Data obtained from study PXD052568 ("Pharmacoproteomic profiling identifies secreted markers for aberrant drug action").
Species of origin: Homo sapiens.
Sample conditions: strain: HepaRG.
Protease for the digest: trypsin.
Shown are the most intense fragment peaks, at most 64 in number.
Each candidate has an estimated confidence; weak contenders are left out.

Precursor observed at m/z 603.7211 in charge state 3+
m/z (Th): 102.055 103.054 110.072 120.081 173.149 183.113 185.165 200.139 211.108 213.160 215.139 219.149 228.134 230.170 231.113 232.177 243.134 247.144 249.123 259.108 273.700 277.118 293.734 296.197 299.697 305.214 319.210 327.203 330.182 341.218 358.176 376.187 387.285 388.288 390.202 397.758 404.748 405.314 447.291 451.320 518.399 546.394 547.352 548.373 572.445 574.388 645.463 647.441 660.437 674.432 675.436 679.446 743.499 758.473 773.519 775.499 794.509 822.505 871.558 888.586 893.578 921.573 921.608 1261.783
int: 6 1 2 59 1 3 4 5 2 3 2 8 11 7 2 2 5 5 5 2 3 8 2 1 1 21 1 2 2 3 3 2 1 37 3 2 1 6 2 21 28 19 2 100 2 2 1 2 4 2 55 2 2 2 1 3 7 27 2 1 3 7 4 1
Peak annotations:
102.06: imm E
120.08: imm F
185.17: int(VL-CO)
200.14: int(LN-CO)
213.16: int(VL)
215.14: int(IE-CO)
219.15: int(FV-CO)
228.13: int(LN)
243.13: int(IE)
247.14: int(FV)
249.12: int(EF-CO)
259.11: int(EF-H2O)
273.70: b2²⁺
277.12: int(EF)
305.21: cleaved tag
327.20: int(VLN)
341.22: int(LNL)
358.18: int(EFV-H2O)
376.19: int(EFV)
390.20: int(IEF)
405.31: a1
451.32: y1
518.40: a2
546.39: b2
548.37: y2
647.44: a3
675.44: b3
758.47: y4-NH3
775.50: y4
794.51: a4
822.51: b4
871.56: y5-NH3
888.59: y5
893.58: a5
921.57: b5
1261.78: b8
Top hit: K[+304.2071]IEFVLNLPK[+304.2071], probable
PTMs: a TMTpro tag on K1 and a TMTpro tag on K10
Monoisotopic mass: 1808.1421 Da
Matched intensity: 83%
Cleavages seen: 7 of 9
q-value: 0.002
Order taken from the database: K1-I2, N7-L8